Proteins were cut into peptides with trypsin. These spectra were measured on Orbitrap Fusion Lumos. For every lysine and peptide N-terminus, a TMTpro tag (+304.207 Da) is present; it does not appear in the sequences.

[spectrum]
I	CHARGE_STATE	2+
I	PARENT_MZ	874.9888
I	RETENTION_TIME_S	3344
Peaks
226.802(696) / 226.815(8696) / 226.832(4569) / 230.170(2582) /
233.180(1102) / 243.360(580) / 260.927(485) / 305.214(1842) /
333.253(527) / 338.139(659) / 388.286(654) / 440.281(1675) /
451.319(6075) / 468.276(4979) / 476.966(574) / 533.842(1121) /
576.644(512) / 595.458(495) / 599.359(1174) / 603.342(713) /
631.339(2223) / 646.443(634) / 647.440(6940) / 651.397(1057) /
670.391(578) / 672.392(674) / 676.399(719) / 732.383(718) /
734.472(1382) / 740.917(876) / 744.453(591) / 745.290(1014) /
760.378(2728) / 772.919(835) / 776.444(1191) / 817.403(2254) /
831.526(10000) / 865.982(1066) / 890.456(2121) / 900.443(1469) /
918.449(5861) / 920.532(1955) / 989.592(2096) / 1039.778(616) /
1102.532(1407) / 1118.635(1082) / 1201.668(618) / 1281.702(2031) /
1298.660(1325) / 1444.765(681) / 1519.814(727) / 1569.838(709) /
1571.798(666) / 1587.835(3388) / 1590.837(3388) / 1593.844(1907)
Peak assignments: y1 +K = 451.319, y3 +PV = 647.440, y4 +S = 734.472, y5 +P = 831.526, y7 +GT = 989.592, y8 +Q(deam) = 1118.635, y9 +Y = 1281.702, b1 +Y = 468.276, b2 +Y = 631.339, b3 +Q(deam) = 760.378, b4 +G = 817.403, b5 +T = 918.449, b7 +PS = 1102.532, b9 +PV = 1298.660, b5-H2O = 900.443, a1 = 440.281, a2 = 603.342, a3 = 732.383, a5 = 890.456, p-H2O++ = 865.982, whole tag = 305.214
Call: YYQ(deam)GTPSPVK (confidence 99%)
Monoisotopic mass: 1747.9642 Da
Matched intensity: 56%
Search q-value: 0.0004
Neutral mass: 1747.963 Da
Residues whose order the peaks leave open: P8-V9